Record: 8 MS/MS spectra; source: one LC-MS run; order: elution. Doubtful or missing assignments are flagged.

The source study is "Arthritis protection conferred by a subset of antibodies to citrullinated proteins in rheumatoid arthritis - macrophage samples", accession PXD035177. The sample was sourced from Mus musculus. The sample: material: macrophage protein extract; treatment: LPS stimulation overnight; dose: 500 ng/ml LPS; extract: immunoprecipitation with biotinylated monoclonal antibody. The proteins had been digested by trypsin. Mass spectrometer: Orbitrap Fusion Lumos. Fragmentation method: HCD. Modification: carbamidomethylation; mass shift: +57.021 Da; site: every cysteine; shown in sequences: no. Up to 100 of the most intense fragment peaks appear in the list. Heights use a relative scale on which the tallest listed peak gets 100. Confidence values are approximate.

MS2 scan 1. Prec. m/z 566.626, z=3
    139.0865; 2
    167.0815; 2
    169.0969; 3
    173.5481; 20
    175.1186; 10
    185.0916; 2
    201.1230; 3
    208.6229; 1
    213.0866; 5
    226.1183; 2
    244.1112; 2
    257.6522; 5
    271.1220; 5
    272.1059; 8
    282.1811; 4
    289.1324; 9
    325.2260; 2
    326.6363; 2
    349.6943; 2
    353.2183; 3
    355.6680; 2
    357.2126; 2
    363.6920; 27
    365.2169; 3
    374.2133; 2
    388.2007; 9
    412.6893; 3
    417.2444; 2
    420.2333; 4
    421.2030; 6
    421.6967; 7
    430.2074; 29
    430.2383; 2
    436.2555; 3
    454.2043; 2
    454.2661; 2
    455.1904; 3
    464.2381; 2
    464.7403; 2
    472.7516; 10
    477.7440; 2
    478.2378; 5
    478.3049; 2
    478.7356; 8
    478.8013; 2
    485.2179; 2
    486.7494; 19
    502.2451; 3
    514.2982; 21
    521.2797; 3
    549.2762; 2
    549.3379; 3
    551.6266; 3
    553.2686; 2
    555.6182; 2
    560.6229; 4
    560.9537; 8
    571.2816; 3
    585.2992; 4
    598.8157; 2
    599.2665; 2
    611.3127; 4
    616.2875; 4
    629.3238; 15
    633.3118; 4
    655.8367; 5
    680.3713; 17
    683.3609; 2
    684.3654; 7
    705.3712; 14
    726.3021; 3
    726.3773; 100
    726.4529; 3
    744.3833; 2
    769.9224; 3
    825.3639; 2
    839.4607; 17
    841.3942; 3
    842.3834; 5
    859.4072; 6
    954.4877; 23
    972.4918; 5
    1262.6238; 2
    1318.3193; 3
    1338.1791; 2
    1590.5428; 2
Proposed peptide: CKVNNKDLPS[Formyl]PIER (confidence 90%)
Matched peaks:
175.1186  y1
417.2444  y3
514.2982  y4
257.6522  y4²⁺
629.3238  y5
726.3773  y6
363.6920  y6²⁺
839.4607  y7
420.2333  y7²⁺
954.4877  y8
477.7440  y8²⁺
598.8157  y10²⁺
655.8367  y11²⁺
705.3712  y12²⁺
289.1324  b2
388.2007  b3
502.2451  b4
616.2875  b5
744.3833  b6
859.4072  b7
430.2074  b7²⁺
972.4918  b8
486.7494  b8²⁺
611.3127  y5-H2O
271.1220  b2-H2O
272.1059  b2-NH3
485.2179  b4-NH3
841.3942  b7-H2O
842.3834  b7-NH3
421.2030  b7-H2O²⁺
421.6967  b7-NH3²⁺
478.2378  b8-NH3²⁺
560.6229  prec-H2O³⁺
560.9537  prec-NH3³⁺
185.0916  internal-PS[Formyl]-CO
213.0866  internal-PS[Formyl]
357.2126  internal-KDL
454.2661  internal-KDLP

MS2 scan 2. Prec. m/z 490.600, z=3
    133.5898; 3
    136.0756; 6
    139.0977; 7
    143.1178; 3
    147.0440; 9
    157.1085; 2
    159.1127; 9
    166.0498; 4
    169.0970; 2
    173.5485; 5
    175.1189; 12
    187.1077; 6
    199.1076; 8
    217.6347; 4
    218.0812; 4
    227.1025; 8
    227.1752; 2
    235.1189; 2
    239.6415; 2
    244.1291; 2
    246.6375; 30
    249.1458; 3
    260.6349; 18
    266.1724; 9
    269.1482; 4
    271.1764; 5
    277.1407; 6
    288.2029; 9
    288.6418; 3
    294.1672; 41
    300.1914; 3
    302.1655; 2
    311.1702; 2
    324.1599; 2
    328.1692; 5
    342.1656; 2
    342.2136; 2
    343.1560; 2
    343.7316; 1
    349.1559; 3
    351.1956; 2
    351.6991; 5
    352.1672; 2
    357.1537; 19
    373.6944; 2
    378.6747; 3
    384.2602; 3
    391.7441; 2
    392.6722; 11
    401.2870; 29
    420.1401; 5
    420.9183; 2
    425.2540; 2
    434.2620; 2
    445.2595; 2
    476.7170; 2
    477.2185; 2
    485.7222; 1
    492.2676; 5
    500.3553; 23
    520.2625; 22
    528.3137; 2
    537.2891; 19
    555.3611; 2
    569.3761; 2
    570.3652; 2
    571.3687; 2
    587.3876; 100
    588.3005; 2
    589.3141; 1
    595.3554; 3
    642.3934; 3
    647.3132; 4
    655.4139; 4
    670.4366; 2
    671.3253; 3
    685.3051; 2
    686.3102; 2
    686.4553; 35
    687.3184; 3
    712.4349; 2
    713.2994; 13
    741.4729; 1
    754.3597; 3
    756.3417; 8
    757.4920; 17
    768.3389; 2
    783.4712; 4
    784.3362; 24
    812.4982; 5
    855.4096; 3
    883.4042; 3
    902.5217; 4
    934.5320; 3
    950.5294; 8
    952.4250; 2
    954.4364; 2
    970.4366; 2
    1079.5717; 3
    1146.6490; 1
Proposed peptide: RHPEYAESVLLR (confidence 75%)
Matched peaks:
175.1189  y1
288.2029  y2
401.2870  y3
500.3553  y4
587.3876  y5
950.5294  y8
1079.5717  y9
294.1672  b2
520.2625  b4
260.6349  b4²⁺
342.1656  b5²⁺
754.3597  b6
883.4042  b7
970.4366  b8
485.7222  b8²⁺
157.1085  y1-H2O
271.1764  y2-NH3
384.2602  y3-NH3
569.3761  y5-H2O
570.3652  y5-NH3
277.1407  b2-NH3
187.1077  b3-H2O²⁺
952.4250  b8-H2O
476.7170  b8-H2O²⁺
266.1724  a2
492.2676  a4
855.4096  a7
199.1076  internal-PE-CO
227.1025  internal-PE
227.1752  internal-LL
235.1189  internal-HP
300.1914  internal-SVL
136.0756  Imm-Y

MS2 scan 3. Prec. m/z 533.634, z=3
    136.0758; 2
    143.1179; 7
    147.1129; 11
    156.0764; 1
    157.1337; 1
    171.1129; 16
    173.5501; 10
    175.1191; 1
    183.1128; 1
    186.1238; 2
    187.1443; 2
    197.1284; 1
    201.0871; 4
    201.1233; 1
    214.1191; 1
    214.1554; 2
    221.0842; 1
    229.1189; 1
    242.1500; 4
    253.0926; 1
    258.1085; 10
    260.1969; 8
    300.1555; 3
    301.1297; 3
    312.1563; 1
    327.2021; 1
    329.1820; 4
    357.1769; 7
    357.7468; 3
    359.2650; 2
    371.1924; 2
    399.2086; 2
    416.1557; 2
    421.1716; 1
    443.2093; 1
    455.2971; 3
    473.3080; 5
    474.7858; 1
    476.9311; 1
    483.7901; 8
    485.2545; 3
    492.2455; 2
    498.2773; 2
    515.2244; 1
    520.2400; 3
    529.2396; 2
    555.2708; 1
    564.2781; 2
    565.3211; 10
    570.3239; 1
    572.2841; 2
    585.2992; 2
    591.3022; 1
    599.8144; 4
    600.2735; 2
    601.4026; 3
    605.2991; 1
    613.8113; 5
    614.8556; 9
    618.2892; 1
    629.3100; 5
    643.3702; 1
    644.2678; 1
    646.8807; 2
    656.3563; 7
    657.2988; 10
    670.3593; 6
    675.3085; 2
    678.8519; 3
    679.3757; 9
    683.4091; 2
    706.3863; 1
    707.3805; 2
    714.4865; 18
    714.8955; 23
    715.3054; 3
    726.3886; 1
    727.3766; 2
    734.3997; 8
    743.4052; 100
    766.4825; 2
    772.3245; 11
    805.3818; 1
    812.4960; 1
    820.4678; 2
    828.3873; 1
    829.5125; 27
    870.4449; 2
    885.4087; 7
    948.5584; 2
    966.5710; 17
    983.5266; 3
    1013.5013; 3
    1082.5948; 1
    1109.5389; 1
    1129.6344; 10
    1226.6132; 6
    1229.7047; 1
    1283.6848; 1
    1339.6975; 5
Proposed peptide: IGAEVYHN[Deamidated]LKNVIK (confidence 99%)
Matched peaks:
147.1129  y1
260.1969  y2
359.2650  y3
473.3080  y4
601.4026  y5
714.4865  y6
357.7468  y6²⁺
829.5125  y7
966.5710  y8
483.7901  y8²⁺
1129.6344  y9
565.3211  y9²⁺
614.8556  y10²⁺
679.3757  y11²⁺
714.8955  y12²⁺
476.9311  y12³⁺
743.4052  y13²⁺
171.1129  b2
242.1500  b3
371.1924  b4
885.4087  b8
443.2093  b8²⁺
1339.6975  b12
670.3593  b12²⁺
455.2971  y4-H2O
706.3863  y12-NH3²⁺
734.3997  y13-H2O²⁺
143.1179  a2
214.1554  a3
186.1238  internal-NV-CO
201.0871  internal-AE
201.1233  internal-EV-CO
214.1191  internal-NV
229.1189  internal-EV
253.0926  internal-HN[Deamidated]
258.1085  internal-GAE
300.1555  internal-AEV
301.1297  internal-YH
327.2021  internal-NVI
357.1769  internal-GAEV
416.1557  internal-YHN[Deamidated]
515.2244  internal-VYHN[Deamidated]
529.2396  internal-EVYH
136.0758  Imm-Y

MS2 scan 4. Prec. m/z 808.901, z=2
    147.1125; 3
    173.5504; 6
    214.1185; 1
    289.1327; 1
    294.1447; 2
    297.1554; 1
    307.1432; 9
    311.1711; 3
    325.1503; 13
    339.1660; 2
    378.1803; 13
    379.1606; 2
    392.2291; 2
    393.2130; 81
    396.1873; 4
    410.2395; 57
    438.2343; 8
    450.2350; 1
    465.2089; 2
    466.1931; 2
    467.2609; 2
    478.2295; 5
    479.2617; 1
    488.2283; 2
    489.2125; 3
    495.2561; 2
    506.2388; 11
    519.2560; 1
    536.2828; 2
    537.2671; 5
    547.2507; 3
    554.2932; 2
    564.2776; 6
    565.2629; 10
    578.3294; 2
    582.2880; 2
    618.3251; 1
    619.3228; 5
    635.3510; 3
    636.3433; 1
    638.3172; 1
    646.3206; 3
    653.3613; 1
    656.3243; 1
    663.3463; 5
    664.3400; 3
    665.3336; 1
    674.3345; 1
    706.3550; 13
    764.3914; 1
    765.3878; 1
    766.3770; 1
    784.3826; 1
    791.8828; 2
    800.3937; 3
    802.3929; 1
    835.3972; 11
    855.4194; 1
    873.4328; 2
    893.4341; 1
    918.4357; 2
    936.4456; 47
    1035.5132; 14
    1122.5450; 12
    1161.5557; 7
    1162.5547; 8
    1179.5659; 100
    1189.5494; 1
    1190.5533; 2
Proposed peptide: VNQ[Ammonia-loss]IGSVTESLQACK (confidence 35%) / VNQ[Ammonia-loss]IGSVTESIQACK (confidence 35%) / VN[Ammonia-loss]QIGSVTESLQACK (confidence 5%)
Matched peaks, assuming the first:
147.1125  y1
307.1432  y2
378.1803  y3
506.2388  y4
619.3228  y5
706.3550  y6
835.3972  y7
936.4456  y8
1035.5132  y9
1122.5450  y10
1179.5659  y11
214.1185  b2
325.1503  b3
438.2343  b4
495.2561  b5
582.2880  b6
289.1327  y2-H2O
488.2283  y4-H2O
489.2125  y4-NH3
918.4357  y8-H2O
1161.5557  y11-H2O
638.3172  y12-NH3²⁺
478.2295  b5-NH3
564.2776  b6-H2O
565.2629  b6-NH3
663.3463  b7-H2O
764.3914  b8-H2O
893.4341  b9-H2O
297.1554  a3
410.2395  a4
467.2609  a5
554.2932  a6
800.3937  prec-NH3²⁺
339.1660  internal-NQ[Ammonia-loss]I
396.1873  internal-NQ[Ammonia-loss]IG
1162.5547  y11-H2O 13C

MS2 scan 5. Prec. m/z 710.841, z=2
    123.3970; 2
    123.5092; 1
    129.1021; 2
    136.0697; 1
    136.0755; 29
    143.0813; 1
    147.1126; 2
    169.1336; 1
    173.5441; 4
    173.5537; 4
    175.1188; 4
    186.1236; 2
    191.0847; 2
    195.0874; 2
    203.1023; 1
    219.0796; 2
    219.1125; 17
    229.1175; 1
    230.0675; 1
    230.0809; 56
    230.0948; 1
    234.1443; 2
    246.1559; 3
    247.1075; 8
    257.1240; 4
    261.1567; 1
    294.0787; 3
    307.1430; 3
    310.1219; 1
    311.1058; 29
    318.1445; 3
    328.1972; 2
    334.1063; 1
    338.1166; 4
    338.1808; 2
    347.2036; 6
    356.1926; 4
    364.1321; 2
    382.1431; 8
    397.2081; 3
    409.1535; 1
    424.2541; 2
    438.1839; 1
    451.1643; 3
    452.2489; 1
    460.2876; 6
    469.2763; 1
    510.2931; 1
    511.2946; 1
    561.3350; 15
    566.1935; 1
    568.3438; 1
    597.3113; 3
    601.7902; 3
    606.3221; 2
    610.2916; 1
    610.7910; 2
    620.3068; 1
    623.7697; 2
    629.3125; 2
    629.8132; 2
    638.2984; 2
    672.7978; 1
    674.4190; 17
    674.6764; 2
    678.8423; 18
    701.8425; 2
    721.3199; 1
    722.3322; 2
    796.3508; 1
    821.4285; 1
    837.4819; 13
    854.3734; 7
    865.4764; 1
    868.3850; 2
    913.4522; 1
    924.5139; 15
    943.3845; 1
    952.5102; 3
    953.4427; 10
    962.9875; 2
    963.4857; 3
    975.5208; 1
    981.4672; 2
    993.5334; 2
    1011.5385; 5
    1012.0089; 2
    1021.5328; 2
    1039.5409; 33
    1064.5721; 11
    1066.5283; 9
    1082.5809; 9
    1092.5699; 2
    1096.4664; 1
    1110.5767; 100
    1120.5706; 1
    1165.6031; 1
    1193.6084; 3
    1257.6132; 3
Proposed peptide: YM[Oxidation]ASS[Formyl]YLTLTAR (confidence 50%) / YM[Oxidation]AS[Formyl]SYLTLTAR (confidence 40%)
Same sequence; the site is what is uncertain.
Matched peaks, assuming the first:
175.1188  y1
246.1559  y2
347.2036  y3
460.2876  y4
561.3350  y5
674.4190  y6
837.4819  y7
952.5102  y8
1039.5409  y9
1110.5767  y10
1257.6132  y11
629.3125  y11²⁺
311.1058  b2
382.1431  b3
1021.5328  y9-H2O
1092.5699  y10-H2O
1193.6084  y11-CH4SO
597.3113  y11-CH4SO²⁺
620.3068  y11-H2O²⁺
247.1075  b2-CH4SO
318.1445  b3-CH4SO
364.1321  b3-H2O
451.1643  b4-H2O
566.1935  b5-H2O
796.3508  b7-CH4SO
943.3845  b8-H2O
678.8423  prec-CH4SO²⁺
701.8425  prec-H2O²⁺
191.0847  internal-M[Oxidation]A-CO
219.0796  internal-M[Oxidation]A
136.0755  Imm-Y
629.8132  y11²⁺ 13C

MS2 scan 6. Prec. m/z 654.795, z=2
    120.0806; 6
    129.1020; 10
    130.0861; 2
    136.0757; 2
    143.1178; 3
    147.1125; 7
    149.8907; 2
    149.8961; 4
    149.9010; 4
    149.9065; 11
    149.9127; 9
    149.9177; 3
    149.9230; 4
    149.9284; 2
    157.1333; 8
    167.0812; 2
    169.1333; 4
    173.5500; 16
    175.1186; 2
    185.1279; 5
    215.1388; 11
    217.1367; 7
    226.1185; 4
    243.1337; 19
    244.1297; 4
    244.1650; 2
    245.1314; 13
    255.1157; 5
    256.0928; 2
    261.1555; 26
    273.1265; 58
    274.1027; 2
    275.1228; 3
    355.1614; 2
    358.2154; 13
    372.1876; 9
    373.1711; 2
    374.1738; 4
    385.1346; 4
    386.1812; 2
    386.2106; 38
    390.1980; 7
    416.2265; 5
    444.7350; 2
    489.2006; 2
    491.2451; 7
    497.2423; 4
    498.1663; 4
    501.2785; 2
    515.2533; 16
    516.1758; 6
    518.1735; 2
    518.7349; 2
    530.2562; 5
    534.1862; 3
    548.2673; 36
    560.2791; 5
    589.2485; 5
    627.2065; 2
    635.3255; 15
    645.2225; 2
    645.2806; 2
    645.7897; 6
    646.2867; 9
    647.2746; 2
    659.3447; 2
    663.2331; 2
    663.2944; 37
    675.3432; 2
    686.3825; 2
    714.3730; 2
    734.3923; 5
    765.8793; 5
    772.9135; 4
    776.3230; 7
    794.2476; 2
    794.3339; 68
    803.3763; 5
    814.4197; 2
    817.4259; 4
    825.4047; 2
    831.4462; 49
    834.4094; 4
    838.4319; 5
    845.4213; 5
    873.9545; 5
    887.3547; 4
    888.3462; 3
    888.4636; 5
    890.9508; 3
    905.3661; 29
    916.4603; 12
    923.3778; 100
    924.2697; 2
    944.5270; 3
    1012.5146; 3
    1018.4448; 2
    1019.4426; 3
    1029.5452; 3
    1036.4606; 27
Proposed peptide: [Formyl]-LMIEMDGTENK (confidence 90%)
Matched peaks:
147.1125  y1
261.1555  y2
390.1980  y3
491.2451  y4
548.2673  y5
663.2944  y6
794.3339  y7
923.3778  y8
1036.4606  y9
518.7349  y9²⁺
273.1265  b2
386.2106  b3
515.2533  b4
129.1020  y1-H2O
130.0861  y1-NH3
244.1297  y2-NH3
372.1876  y3-H2O
373.1711  y3-NH3
530.2562  y5-H2O
645.2806  y6-H2O
776.3230  y7-H2O
905.3661  y8-H2O
1018.4448  y9-H2O
1019.4426  y9-NH3
255.1157  b2-H2O
497.2423  b4-H2O
245.1314  a2
358.2154  a3
645.7897  prec-H2O²⁺
215.1388  internal-IE-CO
243.1337  internal-IE
256.0928  internal-DGT-H2O
274.1027  internal-DGT
374.1738  internal-MIE
489.2006  internal-IEMD
646.2867  prec-H2O²⁺ 13C

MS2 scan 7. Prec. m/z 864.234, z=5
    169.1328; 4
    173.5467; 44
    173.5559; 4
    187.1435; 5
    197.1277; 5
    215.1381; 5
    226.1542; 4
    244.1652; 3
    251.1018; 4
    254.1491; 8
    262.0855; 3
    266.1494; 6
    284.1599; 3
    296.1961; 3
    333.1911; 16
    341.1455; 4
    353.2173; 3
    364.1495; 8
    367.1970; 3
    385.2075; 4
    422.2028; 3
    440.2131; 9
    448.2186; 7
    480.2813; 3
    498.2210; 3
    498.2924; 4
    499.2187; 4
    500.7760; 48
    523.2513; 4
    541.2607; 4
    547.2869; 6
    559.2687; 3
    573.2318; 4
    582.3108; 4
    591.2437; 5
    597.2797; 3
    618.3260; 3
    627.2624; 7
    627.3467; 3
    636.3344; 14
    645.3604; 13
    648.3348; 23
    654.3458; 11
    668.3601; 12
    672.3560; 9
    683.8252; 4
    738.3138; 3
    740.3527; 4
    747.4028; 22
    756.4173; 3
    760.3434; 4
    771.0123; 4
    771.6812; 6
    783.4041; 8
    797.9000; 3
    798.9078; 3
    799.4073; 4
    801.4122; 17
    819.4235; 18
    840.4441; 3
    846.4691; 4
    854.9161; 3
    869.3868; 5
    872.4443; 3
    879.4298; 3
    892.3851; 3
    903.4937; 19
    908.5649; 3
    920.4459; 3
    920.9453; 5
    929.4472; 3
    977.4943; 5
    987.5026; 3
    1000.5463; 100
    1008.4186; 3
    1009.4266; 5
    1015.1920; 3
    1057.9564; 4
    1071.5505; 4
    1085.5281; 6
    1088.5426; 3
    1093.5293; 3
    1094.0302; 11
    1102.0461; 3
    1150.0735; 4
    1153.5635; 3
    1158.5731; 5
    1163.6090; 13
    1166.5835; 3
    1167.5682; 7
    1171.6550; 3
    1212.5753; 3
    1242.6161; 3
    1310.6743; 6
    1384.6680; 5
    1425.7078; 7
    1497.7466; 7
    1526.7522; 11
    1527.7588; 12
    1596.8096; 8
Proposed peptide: SSPSVTLFPPSSEELETNKATLVCTITDFYPGVVTVDWK via the M+2 peak (confidence 90%)
Matched peaks:
333.1911  y2
448.2186  y3
547.2869  y4
648.3348  y5
747.4028  y6
846.4691  y7
903.4937  y8
1000.5463  y9
500.7760  y9²⁺
1163.6090  y10
582.3108  y10²⁺
1310.6743  y11
1425.7078  y12
1526.7522  y13
559.2687  b6
672.3560  b7
819.4235  b8
1102.0461  b21²⁺
1158.5731  b22²⁺
341.1455  b4-H2O
440.2131  b5-H2O
541.2607  b6-H2O
654.3458  b7-H2O
801.4122  b8-H2O
1093.5293  b21-NH3²⁺
1150.0735  b22-NH3²⁺
187.1435  internal-TL-CO
197.1277  internal-TL-H2O
215.1381  internal-TL
254.1491  internal-PGV
262.0855  internal-CT
266.1494  internal-PSV-H2O
284.1599  internal-PSV
353.2173  internal-PGVV
364.1495  internal-TDF
385.2075  internal-PSVT
498.2210  internal-PPSSE
498.2924  internal-PSVTL
627.2624  internal-PPSSEE
645.3604  internal-PSVTLF
1094.0302  b21-NH3²⁺ 13C
1527.7588  y13 13C

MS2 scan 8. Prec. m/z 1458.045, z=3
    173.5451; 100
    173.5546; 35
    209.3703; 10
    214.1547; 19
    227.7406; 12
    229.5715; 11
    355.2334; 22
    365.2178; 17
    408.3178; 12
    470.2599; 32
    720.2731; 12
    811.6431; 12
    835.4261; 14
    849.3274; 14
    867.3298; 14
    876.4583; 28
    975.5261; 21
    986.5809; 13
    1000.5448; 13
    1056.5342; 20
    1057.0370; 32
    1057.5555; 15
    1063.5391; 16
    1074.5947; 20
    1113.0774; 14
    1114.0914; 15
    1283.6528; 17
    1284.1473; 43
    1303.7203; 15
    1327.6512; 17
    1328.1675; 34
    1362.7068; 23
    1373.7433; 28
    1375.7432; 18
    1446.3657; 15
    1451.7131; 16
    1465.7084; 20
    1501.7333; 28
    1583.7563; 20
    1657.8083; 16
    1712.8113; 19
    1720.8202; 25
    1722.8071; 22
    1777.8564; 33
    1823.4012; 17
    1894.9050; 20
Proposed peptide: QILDLGSGFGAFYAN[Deamidated]YSPEDLPSLDSHIWLLDQQDVAFK via the M+1 peak (confidence 85%)
Matched peaks:
365.2178  y3
835.4261  y7
1063.5391  y9
1362.7068  y11
1056.5342  y18²⁺
1113.0774  y19²⁺
1283.6528  y22²⁺
1501.7333  y26²⁺
1720.8202  y30²⁺
1894.9050  y34²⁺
355.2334  b3
470.2599  b4
214.1547  a2
1451.7131  prec-H2O³⁺
1057.0370  y18²⁺ 13C
1284.1473  y22²⁺ 13C